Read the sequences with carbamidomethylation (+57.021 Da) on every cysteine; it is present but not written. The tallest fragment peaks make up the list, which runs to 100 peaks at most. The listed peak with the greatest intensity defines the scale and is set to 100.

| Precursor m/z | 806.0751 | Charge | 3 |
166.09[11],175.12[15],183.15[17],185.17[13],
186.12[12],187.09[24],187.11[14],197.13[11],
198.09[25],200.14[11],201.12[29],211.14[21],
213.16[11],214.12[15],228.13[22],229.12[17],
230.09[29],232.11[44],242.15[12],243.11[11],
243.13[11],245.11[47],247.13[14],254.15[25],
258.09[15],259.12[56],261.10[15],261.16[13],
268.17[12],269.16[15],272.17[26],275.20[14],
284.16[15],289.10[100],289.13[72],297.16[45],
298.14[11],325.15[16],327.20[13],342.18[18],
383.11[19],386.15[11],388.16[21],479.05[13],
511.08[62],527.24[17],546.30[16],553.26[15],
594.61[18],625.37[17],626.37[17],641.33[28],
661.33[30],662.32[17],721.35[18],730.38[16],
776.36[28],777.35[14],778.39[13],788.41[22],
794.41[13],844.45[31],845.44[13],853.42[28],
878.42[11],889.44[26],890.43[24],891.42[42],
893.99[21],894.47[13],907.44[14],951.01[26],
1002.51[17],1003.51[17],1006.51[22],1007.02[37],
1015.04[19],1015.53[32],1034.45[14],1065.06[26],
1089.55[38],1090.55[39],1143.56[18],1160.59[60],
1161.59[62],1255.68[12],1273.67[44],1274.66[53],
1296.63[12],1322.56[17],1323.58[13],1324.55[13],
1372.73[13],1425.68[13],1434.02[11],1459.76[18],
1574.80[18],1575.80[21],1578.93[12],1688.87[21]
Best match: GACVQNVLDSVIASLLDDENRK
Confidence: 0.99
Lower-ranked matches: none found
Mods: only the fixed ones; Chemical formula: C100H170N30O37S; Calculated mass: 2415.2064 Da; Precursor error: -1.2 ppm; Share of listed intensity explained: 36%; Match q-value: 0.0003; Neutral mass: 2415.203 Da; Residues the ladder does not order: G1-C3, E19-K22
Ions assigned: 261.10 is a3+, 289.10 is b3+, 327.20 is NVL internal, 342.18 is VQN internal, 388.16 is b4+, 546.30 is y4+, 661.33 is y5+, 730.38 is y13++, 776.36 is y6+, 844.45 is y15++, 889.44 is y7+, 893.99 is y16++, 951.01 is y17++, 1002.51 is y8+, 1003.51 is y8+ 13C, 1006.51 is y18-NH3++, 1007.02 is y18-NH3++ 13C, 1015.04 is y18++, 1089.55 is y9+, 1090.55 is y9+ 13C, 1143.56 is b11+, 1160.59 is y10+, 1161.59 is y10+ 13C, 1255.68 is y11-H2O+, 1273.67 is y11+, 1372.73 is y12+, 1459.76 is y13+, 1574.80 is y14+, 1575.80 is y14+ 13C

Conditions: Protease: trypsin. Recorded with HCD fragmentation (instrument: Q Exactive).